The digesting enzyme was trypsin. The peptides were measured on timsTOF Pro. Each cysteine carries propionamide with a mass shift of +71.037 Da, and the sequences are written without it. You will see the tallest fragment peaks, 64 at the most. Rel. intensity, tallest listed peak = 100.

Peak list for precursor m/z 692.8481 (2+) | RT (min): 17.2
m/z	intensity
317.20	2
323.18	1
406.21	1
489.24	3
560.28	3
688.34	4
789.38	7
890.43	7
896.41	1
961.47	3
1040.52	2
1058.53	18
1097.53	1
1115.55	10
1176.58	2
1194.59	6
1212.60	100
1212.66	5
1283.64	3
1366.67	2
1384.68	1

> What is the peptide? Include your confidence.
TAPGPATTQAGDAAR [0.99]

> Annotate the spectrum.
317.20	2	y(3)
323.18	1	?
406.21	1	b(5)-H2O
489.24	3	y(5)
560.28	3	y(6)
688.34	4	y(7)
789.38	7	y(8)
890.43	7	y(9)
896.41	1	?
961.47	3	y(10)
1040.52	2	y(11)-H2O
1058.53	18	y(11)
1097.53	1	y(12)-H2O
1115.55	10	y(12)
1176.58	2	?
1194.59	6	y(13)-H2O
1212.60	100	y(13)
1212.66	5	?
1283.64	3	y(14)
1366.67	2	?
1384.68	1	precursor

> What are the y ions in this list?
y3, y5, y6, y7, y8, y9, y10, y11, y12, y13 and y14.

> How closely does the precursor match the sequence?
The error is +5.3 ppm, given a calculated m/z of 692.8444.

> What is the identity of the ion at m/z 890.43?
m/z 890.43 is labelled y(9), which refers to the last 9 residues (TTQAGDAAR), charge 1+.